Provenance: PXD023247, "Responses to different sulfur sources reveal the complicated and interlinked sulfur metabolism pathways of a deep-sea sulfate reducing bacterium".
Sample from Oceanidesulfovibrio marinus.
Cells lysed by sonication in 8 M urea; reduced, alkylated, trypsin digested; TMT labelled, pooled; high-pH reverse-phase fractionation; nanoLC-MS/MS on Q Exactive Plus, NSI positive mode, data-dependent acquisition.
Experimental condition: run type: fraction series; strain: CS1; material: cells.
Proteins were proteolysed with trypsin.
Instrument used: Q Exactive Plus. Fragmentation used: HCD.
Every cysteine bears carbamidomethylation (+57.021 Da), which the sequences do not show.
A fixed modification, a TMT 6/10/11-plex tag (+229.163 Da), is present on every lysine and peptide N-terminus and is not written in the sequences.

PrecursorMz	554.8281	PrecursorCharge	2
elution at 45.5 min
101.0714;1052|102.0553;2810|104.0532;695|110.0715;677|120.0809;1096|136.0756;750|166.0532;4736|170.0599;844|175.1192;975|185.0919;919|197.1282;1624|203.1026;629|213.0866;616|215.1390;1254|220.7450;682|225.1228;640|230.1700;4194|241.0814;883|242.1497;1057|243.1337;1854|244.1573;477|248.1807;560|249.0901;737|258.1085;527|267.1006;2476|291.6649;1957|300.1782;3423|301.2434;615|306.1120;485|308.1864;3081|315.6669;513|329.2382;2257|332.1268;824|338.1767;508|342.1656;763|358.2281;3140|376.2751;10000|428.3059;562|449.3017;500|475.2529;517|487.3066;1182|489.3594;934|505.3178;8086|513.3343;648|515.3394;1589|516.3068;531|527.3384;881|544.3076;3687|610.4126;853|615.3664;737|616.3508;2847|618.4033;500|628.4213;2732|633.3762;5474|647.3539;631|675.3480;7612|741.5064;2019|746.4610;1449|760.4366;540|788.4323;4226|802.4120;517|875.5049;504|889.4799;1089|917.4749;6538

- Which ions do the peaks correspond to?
  y1 (166.0532) | y2 (267.1006) | b1 (329.2382) | b2 (428.3059) | b3 (515.3394) | b4 (628.4213) | b5 (741.5064) | y1-CH4SO (102.0553) | y2-CH4SO (203.1026) | y2-H2O (249.0901) | b4-H2O (610.4126) | a1 (301.2434) | Imm-M (104.0532) | whole tag (230.1700)

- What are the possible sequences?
  * VVSILTTM[Oxidation] (prob. 99%)